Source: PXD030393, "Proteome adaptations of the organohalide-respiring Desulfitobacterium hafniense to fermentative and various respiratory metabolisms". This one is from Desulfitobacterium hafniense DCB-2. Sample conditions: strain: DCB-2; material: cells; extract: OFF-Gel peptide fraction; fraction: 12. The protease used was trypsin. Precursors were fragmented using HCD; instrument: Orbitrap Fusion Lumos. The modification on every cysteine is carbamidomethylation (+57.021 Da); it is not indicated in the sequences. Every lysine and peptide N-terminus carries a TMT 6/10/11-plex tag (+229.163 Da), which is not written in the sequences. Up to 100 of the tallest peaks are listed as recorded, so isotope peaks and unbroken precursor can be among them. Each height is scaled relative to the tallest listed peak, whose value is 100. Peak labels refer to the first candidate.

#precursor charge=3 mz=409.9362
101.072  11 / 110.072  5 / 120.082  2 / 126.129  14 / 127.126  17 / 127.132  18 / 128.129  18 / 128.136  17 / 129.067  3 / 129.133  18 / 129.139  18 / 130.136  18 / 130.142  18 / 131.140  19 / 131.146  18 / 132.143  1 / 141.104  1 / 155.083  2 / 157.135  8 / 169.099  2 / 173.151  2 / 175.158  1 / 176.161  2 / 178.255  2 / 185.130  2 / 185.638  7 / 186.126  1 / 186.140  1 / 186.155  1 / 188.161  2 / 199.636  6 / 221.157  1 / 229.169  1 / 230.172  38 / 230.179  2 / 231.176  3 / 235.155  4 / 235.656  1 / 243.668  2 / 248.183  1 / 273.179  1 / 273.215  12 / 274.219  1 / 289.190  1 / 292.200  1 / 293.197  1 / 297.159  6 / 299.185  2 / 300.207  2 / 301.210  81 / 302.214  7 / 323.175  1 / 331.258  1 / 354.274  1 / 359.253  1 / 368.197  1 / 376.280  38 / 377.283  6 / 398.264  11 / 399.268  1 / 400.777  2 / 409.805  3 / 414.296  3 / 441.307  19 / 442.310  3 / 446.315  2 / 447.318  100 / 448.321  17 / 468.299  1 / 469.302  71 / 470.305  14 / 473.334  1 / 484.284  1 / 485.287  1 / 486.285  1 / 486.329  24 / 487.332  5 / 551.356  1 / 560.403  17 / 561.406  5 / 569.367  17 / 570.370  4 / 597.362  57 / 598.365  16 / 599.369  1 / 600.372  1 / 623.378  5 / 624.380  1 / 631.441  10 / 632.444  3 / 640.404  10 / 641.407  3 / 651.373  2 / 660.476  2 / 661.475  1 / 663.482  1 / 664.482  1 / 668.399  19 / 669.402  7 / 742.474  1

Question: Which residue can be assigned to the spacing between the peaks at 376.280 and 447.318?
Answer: Taking the difference yields 71.038, in agreement with alanine (A), residue mass 71.037.

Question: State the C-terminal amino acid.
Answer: K (lysine).

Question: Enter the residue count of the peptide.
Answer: 8 residues in total.

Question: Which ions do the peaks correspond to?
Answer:
376.280,y1
447.318,y2
560.403,y3
631.441,y4
301.210,b1
398.264,b2
469.302,b3
597.362,b4
668.399,b5
359.253,y1-NH3
742.474,y5-NH3
651.373,b5-NH3
273.215,a1
441.307,a3
569.367,a4
640.404,a5
141.104,int(PA-CO)
157.135,int(AI-CO)
169.099,int(PA)
185.130,int(AI)
297.159,int(PAQ)
368.197,int(PAQA)
101.072,immonium Q
230.172,tag ion
126.129,reporter ion
127.126,reporter ion
127.132,reporter ion
128.129,reporter ion
128.136,reporter ion
129.133,reporter ion
129.139,reporter ion
130.136,reporter ion
130.142,reporter ion
131.140,reporter ion
131.146,reporter ion
132.143,reporter ion iso1
231.176,tag ion iso1
274.219,a1 iso1
302.214,b1 iso1
377.283,y1 iso1
399.268,b2 iso1
442.310,a3 iso1
448.321,y2 iso1
470.305,b3 iso1
561.406,y3 iso1
570.370,a4 iso1
598.365,b4 iso1
599.369,b4 iso2
632.444,y4 iso1
641.407,a5 iso1
669.402,b5 iso1

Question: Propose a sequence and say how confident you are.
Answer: APAQAIAK (0.99)

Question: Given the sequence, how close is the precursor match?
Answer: We calculate m/z 409.9324, so the error is +9.4 ppm.

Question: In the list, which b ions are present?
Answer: b1, b2, b3, b4 and b5.

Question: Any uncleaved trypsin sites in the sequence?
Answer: Zero missed sites.

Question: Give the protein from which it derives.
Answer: Putative K(+)-stimulated pyrophosphate-energized sodium pump (hppA, B8FXV7), residues 352 to 359.